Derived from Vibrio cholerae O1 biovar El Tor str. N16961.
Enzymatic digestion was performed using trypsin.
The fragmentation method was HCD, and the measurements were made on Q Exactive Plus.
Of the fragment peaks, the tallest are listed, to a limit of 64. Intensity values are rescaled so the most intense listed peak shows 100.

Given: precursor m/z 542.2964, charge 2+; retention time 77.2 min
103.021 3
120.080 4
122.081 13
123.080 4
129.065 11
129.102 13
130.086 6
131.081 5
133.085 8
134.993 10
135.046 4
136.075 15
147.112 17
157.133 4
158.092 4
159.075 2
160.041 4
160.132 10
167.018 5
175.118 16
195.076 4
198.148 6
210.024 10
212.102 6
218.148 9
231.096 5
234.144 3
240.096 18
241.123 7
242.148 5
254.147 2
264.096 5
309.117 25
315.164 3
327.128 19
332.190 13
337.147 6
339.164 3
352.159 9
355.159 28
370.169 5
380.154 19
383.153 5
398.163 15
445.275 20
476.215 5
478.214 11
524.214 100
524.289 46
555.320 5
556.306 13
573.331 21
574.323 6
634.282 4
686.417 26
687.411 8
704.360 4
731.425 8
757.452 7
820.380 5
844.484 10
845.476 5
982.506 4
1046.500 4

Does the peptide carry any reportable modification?
Yes. Modification entry: cyclisation to pyroglutamate on the N-terminus.

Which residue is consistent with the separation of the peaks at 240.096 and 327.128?
Gap 87.032: serine (S), residue mass 87.032.

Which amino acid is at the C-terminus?
Lysine, i.e. K.

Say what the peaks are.
y6 (686.417), b3-H2O (309.117), y5 (573.331), y4 (445.275), b3 (327.128), b4-H2O (380.154), b2 (240.096), y1 (147.112), b4 (398.163), y3 (332.190), y1-H2O (129.102), y5-NH3 (556.306), y8 (844.484), y2 (218.148), y7 (757.452), a2 (212.102), y1-NH3 (130.086), a4 (370.169), y3-NH3 (315.164)

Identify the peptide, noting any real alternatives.
(pyro)-QQSALQLNAK
Confidence: strong, 90%
Other contenders: n/a

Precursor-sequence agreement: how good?
Theoretical m/z = 542.2933, thus error = +5.7 ppm.

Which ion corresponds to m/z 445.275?
It is y4 at m/z 445.275: the last 4 residues (LNAK), charge 1+.